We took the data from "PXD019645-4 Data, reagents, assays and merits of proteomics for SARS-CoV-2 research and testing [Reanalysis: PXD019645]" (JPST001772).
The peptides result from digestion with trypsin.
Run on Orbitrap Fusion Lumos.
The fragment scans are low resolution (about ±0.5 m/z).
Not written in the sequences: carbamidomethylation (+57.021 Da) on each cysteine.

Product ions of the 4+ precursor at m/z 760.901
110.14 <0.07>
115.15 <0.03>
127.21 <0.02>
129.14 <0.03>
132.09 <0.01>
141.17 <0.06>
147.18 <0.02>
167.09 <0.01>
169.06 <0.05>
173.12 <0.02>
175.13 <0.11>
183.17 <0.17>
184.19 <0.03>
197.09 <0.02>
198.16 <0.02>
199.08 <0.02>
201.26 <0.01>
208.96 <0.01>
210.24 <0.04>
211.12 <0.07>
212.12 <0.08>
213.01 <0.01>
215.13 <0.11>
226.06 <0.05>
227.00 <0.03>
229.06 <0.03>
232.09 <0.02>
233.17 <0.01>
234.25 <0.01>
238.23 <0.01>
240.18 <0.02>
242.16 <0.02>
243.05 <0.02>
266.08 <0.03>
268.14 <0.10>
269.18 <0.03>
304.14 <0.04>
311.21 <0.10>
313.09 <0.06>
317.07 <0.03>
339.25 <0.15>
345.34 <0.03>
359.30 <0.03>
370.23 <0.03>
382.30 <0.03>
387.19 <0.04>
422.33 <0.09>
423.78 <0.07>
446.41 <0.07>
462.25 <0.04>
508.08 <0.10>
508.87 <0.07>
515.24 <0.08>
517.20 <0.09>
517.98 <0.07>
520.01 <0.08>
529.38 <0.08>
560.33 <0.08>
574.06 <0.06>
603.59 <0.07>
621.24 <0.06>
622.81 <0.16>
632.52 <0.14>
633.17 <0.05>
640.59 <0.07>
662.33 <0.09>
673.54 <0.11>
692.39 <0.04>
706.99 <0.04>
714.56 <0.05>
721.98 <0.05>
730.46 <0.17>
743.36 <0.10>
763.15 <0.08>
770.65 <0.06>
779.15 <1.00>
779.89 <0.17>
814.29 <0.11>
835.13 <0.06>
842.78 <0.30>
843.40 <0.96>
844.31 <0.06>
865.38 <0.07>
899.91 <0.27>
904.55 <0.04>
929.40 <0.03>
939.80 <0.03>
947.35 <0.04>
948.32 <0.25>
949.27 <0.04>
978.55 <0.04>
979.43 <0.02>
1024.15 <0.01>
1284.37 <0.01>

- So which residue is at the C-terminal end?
  R = arginine.

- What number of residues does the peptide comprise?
  29 amino acid residues.

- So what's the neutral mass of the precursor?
  3039.575 Da, the result of (m/z minus 1.00728) times 4.

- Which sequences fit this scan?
  EILHKEDLPAPLGAPNTGTAGDAEQALRR (0.99)

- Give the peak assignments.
  - 779.15: y15++
- 843.40: y7+
- 842.78: y17++ or b25+++
- 899.91: y18++
- 948.32: y19++
- 730.46: y14++
- 622.81: y12++ or b11++
- 632.52: y19+++
- 673.54: y13++
- 175.13: y1+
- 814.29: y16++
- 215.13: a2+
- 743.36: b14++
- 311.21: b5++
- 508.08: y9++
- 422.33: y7++
- 515.24: y4+
- 865.38: b7+
- 110.14: imm H
- 844.31: y7+ iso1
- 621.24: b5+
- 978.55: b8+
- 979.43: b8+ iso1

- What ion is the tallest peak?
  Ion: y15++. m/z: 779.15. Corresponds to the last 15 residues (PNTGTAGDAEQALRR), charge 2+.

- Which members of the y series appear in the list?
  y1, y4, y7, y9, y13, y14, y15, y16, y18 and y19.

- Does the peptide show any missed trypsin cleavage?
  Count: 2. Location: after K5 and R28.